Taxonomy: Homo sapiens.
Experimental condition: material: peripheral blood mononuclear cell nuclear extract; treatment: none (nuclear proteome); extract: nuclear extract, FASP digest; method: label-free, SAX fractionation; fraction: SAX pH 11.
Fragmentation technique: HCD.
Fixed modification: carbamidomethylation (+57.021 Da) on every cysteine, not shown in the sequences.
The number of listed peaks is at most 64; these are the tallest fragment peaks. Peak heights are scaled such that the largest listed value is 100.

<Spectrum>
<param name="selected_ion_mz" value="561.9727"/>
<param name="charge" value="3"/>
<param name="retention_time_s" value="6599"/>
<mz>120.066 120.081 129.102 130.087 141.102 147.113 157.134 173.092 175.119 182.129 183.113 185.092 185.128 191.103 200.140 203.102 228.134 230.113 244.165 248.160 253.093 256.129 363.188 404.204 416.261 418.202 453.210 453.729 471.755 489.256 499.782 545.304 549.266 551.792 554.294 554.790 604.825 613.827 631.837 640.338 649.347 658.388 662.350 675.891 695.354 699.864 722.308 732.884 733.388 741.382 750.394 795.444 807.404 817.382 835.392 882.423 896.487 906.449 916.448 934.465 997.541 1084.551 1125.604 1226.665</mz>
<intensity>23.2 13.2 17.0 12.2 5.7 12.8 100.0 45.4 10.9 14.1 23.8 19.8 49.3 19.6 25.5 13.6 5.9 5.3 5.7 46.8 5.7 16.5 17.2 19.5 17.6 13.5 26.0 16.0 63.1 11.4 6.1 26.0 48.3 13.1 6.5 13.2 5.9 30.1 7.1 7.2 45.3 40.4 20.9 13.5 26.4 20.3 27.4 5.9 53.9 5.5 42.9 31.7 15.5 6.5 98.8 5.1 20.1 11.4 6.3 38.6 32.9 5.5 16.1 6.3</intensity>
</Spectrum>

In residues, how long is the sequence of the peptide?
Residues: 15.

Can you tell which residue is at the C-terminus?
Arginine (R)

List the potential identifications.
ALTTATQTTHLELQR
Confidence in the match: secure, 99%

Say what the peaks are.
175.119 → y_1
416.261 → y_3
545.304 → y_4
658.388 → y_5
795.444 → y_6
896.487 → y_7
997.541 → y_8
1125.604 → y_9
613.827 → y_10(2+)
649.347 → y_11(2+)
699.864 → y_12(2+)
750.394 → y_13(2+)
185.128 → b_2
554.294 → y_9-H2O(2+)
554.790 → y_9-NH3(2+)
604.825 → y_10-H2O(2+)
640.338 → y_11-H2O(2+)
741.382 → y_13-H2O(2+)
157.134 → a_2